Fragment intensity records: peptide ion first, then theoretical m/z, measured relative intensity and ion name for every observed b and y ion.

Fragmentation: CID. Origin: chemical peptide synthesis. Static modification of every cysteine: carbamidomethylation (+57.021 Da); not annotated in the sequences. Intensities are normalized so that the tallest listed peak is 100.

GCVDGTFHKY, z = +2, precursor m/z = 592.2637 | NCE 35
(182.081 3.9) [y(1)]
(218.059 46.5) [b(2)]
(310.176 42.4) [y(2)]
(317.128 17.7) [b(3)]
(348.179 1.2) [y(5)²⁺]
(376.690 4.3) [y(6)²⁺]
(432.155 35.5) [b(4)]
(434.203 4.8) [y(7)²⁺]
(447.235 31.1) [y(3)]
(483.738 32.4) [y(8)²⁺]
(489.176 3.1) [b(5)]
(501.727 28.5) [b(9)²⁺]
(563.753 18.6) [y(9)²⁺]
(590.224 0.2) [b(6)]
(695.351 11.6) [y(5)]
(737.292 3.5) [b(7)]
(752.373 90.9) [y(6)]
(867.400 100.0) [y(7)]
(874.351 52.1) [b(8)]
(966.468 61.4) [y(8)]
(1002.446 8.7) [b(9)]

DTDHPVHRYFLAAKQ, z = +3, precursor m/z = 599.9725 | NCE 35
(209.126 0.3) [y(4)²⁺]
(217.082 0.7) [b(2)]
(235.088 0.9) [b(4)²⁺]
(275.171 2.1) [y(2)]
(332.109 0.8) [b(3)]
(333.148 0.1) [b(6)²⁺]
(339.203 0.3) [y(6)²⁺]
(346.208 1.8) [y(3)]
(401.678 0.3) [b(7)²⁺]
(417.246 1.5) [y(4)]
(420.734 0.1) [y(7)²⁺]
(469.168 11.8) [b(4)]
(479.728 4.0) [b(8)²⁺]
(498.785 4.2) [y(8)²⁺]
(530.330 2.9) [y(5)]
(566.221 2.2) [b(5)]
(567.314 6.5) [y(9)²⁺]
(616.849 2.8) [y(10)²⁺]
(634.794 6.4) [b(10)²⁺]
(665.289 57.6) [b(6)]
(665.375 57.6) [y(11)²⁺]
(677.398 2.2) [y(6)]
(691.336 11.2) [b(11)²⁺]
(726.855 23.1) [b(12)²⁺]
(733.904 9.6) [y(12)²⁺]
(762.373 53.1) [b(13)²⁺]
(791.418 7.3) [y(13)²⁺]
(802.348 2.0) [b(7)]
(826.421 100.0) [b(14)²⁺]
(840.461 1.9) [y(7)]
(958.449 0.7) [b(8)]
(996.562 0.3) [y(8)]
(1121.512 0.4) [b(9)]
(1133.621 0.2) [y(9)]
(1232.690 0.1) [y(10)]
(1268.581 0.6) [b(10)]
(1329.743 0.2) [y(11)]
(1381.665 0.4) [b(11)]
(1452.702 0.1) [b(12)]
(1523.739 0.3) [b(13)]

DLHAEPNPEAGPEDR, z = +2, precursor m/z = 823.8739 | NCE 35
(290.146 2.1) [y(2)]
(366.177 15.5) [b(3)]
(387.175 1.1) [y(7)²⁺]
(389.180 0.1) [b(7)²⁺]
(419.188 0.9) [y(3)]
(437.214 13.7) [b(4)]
(502.228 1.0) [b(9)²⁺]
(516.241 2.9) [y(4)]
(541.249 0.8) [y(10)²⁺]
(566.257 43.1) [b(5)]
(573.263 9.1) [y(5)]
(605.770 1.1) [y(11)²⁺]
(614.783 0.4) [b(12)²⁺]
(641.289 1.1) [y(12)²⁺]
(644.300 10.3) [y(6)]
(663.310 3.9) [b(6)]
(679.305 1.0) [b(13)²⁺]
(709.818 28.0) [y(13)²⁺]
(736.818 2.3) [b(14)²⁺]
(766.360 26.9) [y(14)²⁺]
(773.342 1.9) [y(7)]
(777.353 8.1) [b(7)]
(870.395 14.7) [y(8)]
(874.405 0.6) [b(8)]
(984.438 2.5) [y(9)]
(1003.448 6.0) [b(9)]
(1074.485 6.4) [b(10)]
(1081.491 100.0) [y(10)]
(1131.506 2.2) [b(11)]
(1210.533 18.0) [y(11)]
(1228.559 0.1) [b(12)]
(1281.571 19.4) [y(12)]
(1357.602 2.6) [b(13)]
(1418.630 0.3) [y(13)]
(1472.629 4.2) [b(14)]

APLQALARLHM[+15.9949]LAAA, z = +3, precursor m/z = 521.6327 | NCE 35
(161.092 3.8) [y(2)]
(169.097 1.1) [b(2)]
(232.129 1.2) [y(3)]
(282.181 1.6) [b(3)]
(315.157 0.5) [y(6)²⁺]
(345.213 1.2) [y(4)]
(410.240 2.8) [b(4)]
(411.253 4.0) [b(8)²⁺]
(449.750 6.8) [y(8)²⁺]
(467.795 12.7) [b(9)²⁺]
(481.277 3.2) [b(5)]
(492.249 97.6) [y(5)]
(536.325 2.3) [b(10)²⁺]
(577.329 5.7) [y(11)²⁺]
(594.361 1.5) [b(6)]
(609.842 11.3) [b(11)²⁺]
(629.308 2.9) [y(6)]
(641.358 10.2) [y(12)²⁺]
(665.398 2.2) [b(7)]
(666.384 36.2) [b(12)²⁺]
(697.900 26.2) [y(13)²⁺]
(701.903 62.6) [b(13)²⁺]
(737.422 100.0) [b(14)²⁺]
(742.392 1.8) [y(7)]
(746.427 7.5) [y(14)²⁺]
(821.499 0.4) [b(8)]
(898.493 0.1) [y(8)]
(934.583 1.5) [b(9)]
(969.530 0.3) [y(9)]
(1071.642 0.1) [b(10)]

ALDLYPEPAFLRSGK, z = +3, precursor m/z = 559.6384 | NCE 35
(185.128 4.4) [b(2)]
(204.134 0.1) [y(2)]
(224.137 0.1) [y(4)²⁺]
(291.166 0.1) [y(3)]
(300.155 6.1) [b(3)]
(354.214 0.2) [y(6)²⁺]
(389.732 0.2) [y(7)²⁺]
(413.239 4.7) [b(4)]
(438.259 1.0) [y(8)²⁺]
(447.267 0.6) [y(4)]
(502.780 2.0) [y(9)²⁺]
(551.306 24.3) [y(10)²⁺]
(576.303 5.6) [b(5)]
(632.838 32.2) [y(11)²⁺]
(673.356 0.4) [b(6)]
(689.380 15.3) [y(12)²⁺]
(693.874 0.4) [b(12)²⁺]
(707.420 0.3) [y(6)]
(746.893 100.0) [y(13)²⁺]
(765.901 0.3) [b(14)²⁺]
(778.457 0.1) [y(7)]
(802.398 0.5) [b(7)]
(875.510 0.5) [y(8)]
(899.451 0.1) [b(8)]
(970.488 0.2) [b(9)]
(1004.552 0.2) [y(9)]
(1101.605 0.1) [y(10)]
(1117.556 0.1) [b(10)]
(1230.641 0.1) [b(11)]

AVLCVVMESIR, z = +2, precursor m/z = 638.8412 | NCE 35
(284.197 7.5) [b(3)]
(288.203 16.2) [y(2)]
(367.697 0.4) [y(6)²⁺]
(375.235 40.9) [y(3)]
(417.231 10.3) [y(7)²⁺]
(444.228 12.4) [b(4)]
(497.246 16.1) [y(8)²⁺]
(504.278 41.0) [y(4)]
(543.296 44.2) [b(5)]
(553.788 100.0) [y(9)²⁺]
(603.323 6.9) [y(10)²⁺]
(635.318 5.3) [y(5)]
(642.364 2.3) [b(6)]
(734.387 60.4) [y(6)]
(773.405 32.6) [b(7)]
(833.455 43.4) [y(7)]
(902.447 26.5) [b(8)]
(989.479 18.9) [b(9)]
(993.486 33.6) [y(8)]
(1102.563 10.0) [b(10)]
(1106.570 16.5) [y(9)]

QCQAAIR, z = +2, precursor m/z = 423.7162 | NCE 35
(175.119 66.5) [y(1)]
(279.672 9.9) [y(5)²⁺]
(288.203 62.5) [y(2)]
(289.096 22.3) [b(2)]
(359.240 77.4) [y(3)]
(417.155 100.0) [b(3)]
(430.277 61.5) [y(4)]
(488.192 11.1) [b(4)]
(558.336 45.1) [y(5)]
(559.229 8.0) [b(5)]
(672.313 12.4) [b(6)]
(718.366 6.7) [y(6)]

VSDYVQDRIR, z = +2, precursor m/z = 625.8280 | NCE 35
(175.119 0.3) [y(1)]
(187.108 0.2) [b(2)]
(288.203 5.2) [y(2)]
(302.135 2.4) [b(3)]
(344.198 0.9) [y(5)²⁺]
(393.733 2.3) [y(6)²⁺]
(444.304 28.0) [y(3)]
(465.198 4.8) [b(4)]
(475.264 100.0) [y(7)²⁺]
(482.230 0.4) [b(8)²⁺]
(532.778 7.4) [y(8)²⁺]
(564.266 3.6) [b(5)]
(576.294 4.6) [y(9)²⁺]
(687.390 1.4) [y(5)]
(692.325 0.9) [b(6)]
(786.458 0.4) [y(6)]
(807.352 7.6) [b(7)]
(949.521 0.3) [y(7)]
(963.453 3.5) [b(8)]
(1064.548 0.6) [y(8)]
(1076.537 4.7) [b(9)]
(1151.580 0.1) [y(9)]

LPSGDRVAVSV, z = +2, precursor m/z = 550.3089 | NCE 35
(205.118 25.2) [y(2)]
(211.144 5.8) [b(2)]
(298.176 1.9) [b(3)]
(304.187 4.1) [y(3)]
(313.666 0.2) [b(6)²⁺]
(315.700 0.1) [y(6)²⁺]
(355.198 0.7) [b(4)]
(363.201 0.6) [b(7)²⁺]
(375.224 1.1) [y(4)]
(398.719 5.6) [b(8)²⁺]
(445.241 1.3) [y(9)²⁺]
(448.253 25.0) [b(9)²⁺]
(470.225 3.2) [b(5)]
(474.292 1.8) [y(5)]
(491.769 22.1) [b(10)²⁺]
(493.767 100.0) [y(10)²⁺]
(626.326 2.5) [b(6)]
(630.393 4.1) [y(6)]
(725.394 5.8) [b(7)]
(745.420 1.7) [y(7)]
(796.431 15.9) [b(8)]
(802.442 6.7) [y(8)]
(889.474 28.6) [y(9)]
(895.500 49.1) [b(9)]
(982.532 3.7) [b(10)]
(986.527 5.0) [y(10)]